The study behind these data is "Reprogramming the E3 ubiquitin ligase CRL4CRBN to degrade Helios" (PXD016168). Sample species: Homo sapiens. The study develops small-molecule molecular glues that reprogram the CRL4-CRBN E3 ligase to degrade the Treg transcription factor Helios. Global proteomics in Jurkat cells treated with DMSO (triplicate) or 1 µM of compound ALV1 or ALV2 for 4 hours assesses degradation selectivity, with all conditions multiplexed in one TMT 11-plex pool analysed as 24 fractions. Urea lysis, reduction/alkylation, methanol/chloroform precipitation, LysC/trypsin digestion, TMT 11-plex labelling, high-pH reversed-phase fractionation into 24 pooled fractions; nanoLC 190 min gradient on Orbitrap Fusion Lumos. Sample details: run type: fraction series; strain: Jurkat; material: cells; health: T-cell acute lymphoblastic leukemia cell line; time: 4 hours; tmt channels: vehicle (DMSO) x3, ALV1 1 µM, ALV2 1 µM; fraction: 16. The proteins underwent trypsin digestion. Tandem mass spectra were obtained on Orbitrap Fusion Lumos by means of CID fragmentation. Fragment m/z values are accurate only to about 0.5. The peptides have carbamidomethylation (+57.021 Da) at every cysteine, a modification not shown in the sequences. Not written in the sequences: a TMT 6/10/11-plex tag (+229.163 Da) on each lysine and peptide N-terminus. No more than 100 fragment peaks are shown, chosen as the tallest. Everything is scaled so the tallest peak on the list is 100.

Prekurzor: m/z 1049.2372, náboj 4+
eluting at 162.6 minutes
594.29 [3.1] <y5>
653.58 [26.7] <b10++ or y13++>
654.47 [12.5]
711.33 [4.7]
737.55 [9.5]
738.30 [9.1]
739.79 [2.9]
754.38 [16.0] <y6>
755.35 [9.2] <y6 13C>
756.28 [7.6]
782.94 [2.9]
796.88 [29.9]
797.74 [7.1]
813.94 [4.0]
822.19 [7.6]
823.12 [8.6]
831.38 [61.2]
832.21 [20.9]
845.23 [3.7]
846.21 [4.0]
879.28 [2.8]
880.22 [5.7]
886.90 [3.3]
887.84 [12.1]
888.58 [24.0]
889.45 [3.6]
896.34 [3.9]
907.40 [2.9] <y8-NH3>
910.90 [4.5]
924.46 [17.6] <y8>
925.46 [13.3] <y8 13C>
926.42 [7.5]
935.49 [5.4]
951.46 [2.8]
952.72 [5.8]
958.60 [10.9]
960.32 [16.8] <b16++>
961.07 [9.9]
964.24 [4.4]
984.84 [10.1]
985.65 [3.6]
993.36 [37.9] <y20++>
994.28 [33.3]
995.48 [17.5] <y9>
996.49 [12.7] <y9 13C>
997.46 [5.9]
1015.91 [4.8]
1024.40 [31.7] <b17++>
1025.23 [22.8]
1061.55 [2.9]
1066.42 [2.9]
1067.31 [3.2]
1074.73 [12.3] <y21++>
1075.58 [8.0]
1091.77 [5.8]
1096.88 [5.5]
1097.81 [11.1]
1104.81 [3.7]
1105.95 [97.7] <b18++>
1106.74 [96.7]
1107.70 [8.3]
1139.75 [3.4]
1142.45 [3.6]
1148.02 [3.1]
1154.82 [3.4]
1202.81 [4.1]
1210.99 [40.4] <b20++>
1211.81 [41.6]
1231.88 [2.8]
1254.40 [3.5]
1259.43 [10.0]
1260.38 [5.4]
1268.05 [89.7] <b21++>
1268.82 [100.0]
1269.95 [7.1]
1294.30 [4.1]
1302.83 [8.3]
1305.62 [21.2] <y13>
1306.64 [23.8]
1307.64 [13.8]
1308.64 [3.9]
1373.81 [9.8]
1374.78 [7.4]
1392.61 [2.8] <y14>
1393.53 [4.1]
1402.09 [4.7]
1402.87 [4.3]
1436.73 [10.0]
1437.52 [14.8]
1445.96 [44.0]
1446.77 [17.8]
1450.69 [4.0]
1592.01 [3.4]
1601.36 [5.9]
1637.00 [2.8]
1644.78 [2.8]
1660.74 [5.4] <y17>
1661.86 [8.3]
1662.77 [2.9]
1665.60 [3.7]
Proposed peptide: GLAPLHWADDDGNPTEQYPLNPNGSPGGVAGICSCDGR
Estimated confidence: 90%
Mods: only the fixed ones | Precursor error: +0.6 ppm | Intensity explained: 34% | Cleavages seen: 11 of 37 | Source protein: Phosphoribosylformylglycinamidine synthase (PFAS, O15067) | Observed mass: 4192.920 Da | Stretches of unproven order: G1-E16, P19-L20, P22-G24, P26-V29, G31-I32, S34-R38